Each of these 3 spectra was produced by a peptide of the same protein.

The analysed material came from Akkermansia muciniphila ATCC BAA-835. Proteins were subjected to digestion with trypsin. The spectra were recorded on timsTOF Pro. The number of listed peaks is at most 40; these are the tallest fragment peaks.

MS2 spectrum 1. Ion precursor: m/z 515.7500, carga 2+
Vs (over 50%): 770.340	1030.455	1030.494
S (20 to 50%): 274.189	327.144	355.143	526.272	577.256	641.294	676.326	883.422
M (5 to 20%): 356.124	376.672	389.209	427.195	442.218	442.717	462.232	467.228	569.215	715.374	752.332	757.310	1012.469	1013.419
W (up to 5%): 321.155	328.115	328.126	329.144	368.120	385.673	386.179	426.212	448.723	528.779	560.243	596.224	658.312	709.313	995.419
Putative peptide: FLEDHDVR (near certain, 99%)
Identified fragments: y2 (274.189); y5^2 (321.155); int. DHD (368.120); y6-H2O^2 (376.672); y6^2 (385.673); y3 (389.209); y7^2 (442.218); y4 (526.272); y5 (641.294); y6-H2O (752.332); b6 (757.310); y6 (770.340); y7 (883.422); precursor (1030.494)

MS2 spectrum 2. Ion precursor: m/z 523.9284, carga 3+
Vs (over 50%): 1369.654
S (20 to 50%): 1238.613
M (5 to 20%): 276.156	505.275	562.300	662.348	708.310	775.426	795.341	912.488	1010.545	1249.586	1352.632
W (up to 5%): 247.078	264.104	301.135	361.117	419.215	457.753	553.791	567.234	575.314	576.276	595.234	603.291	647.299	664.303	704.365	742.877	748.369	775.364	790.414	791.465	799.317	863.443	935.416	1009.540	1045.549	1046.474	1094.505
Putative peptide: SIMDNPHLSWLEK (near certain, 99%)
Identified fragments: y2 (276.156); int. MDN (361.117); y8^2 (505.275); y9-NH3^2 (553.791); y9^2 (562.300); y4 (575.314); y5 (662.348); y6 (775.426); b7 (795.341); y7 (912.488); y8 (1009.540); y10 (1238.613); y11-NH3 (1352.632); y11 (1369.654)

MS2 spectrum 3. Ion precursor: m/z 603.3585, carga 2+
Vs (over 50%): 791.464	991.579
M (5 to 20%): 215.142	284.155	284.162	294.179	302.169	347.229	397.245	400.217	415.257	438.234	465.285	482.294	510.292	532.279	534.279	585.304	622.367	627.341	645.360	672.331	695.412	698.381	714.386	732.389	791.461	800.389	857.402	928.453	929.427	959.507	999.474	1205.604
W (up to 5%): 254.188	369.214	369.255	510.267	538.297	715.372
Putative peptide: TISLPAIYSIK (near certain, 99%)
Identified fragments: b2 (215.142); b3-H2O (284.162); b3 (302.169); y3 (347.229); int. SLPA (369.214); b4-H2O (397.245); b4 (415.257); y4 (510.292); int. PAIYS (532.279); int. PAIYSI (645.360); y7 (791.464); y9 (991.579)
Likely also present: AAQGSLIGIAAGQSFGSFK [z=3] - y2 (294.179); y4 (438.234); y5 (585.304); y6 (672.331); b8 (698.381); y7 (800.389); y9 (928.453)

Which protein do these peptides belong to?
CvpA family protein (Amuc_1898, B2UNJ6).

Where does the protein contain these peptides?
TISLPAIYSIK (150-160), SIMDNPHLSWLEK (162-174), FLEDHDVR (254-261).

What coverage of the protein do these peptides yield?
32 of the 297 residues, or 11%.